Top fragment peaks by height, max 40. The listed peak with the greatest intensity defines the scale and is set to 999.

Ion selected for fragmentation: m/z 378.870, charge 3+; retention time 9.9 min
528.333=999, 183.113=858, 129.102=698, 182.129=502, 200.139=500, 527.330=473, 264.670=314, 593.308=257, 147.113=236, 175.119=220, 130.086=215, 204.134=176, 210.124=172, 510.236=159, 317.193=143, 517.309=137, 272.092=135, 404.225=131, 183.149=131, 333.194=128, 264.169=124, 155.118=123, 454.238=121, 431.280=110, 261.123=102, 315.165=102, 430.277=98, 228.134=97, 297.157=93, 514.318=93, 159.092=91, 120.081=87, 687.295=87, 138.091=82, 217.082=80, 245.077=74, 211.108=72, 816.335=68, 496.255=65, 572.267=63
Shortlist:
1) QVGEKPYWK | 0.99
Modifications: none
Elemental formula: C54H79N13O14
Theoretical neutral mass: 1133.5869 Da
Share of listed intensity explained: 34%
Bonds covered: 5 of 8
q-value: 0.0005
Organism: Homo sapiens
Measured neutral mass: 1133.588 Da
Peak annotations: 129.102 = y1-H2O | 130.086 = y1-NH3 | 147.113 = y1 | 159.092 = imm W | 200.139 = a2 | 210.124 = b2-H2O | 211.108 = b2-NH3 | 228.134 = b2 | 297.157 = y4++ | 315.165 = GEK internal | 333.194 = y2 | 454.238 = y7++ | 496.255 = y3 | 593.308 = y4

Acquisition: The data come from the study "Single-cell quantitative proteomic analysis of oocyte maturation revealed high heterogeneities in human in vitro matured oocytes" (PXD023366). This one is from Homo sapiens. Experimental condition: material: oocyte (single cell); time: germinal vesicle stage; treatment: none (immature). Digestion enzyme: trypsin. Spectra were acquired by HCD fragmentation; the instrument was Q Exactive HF.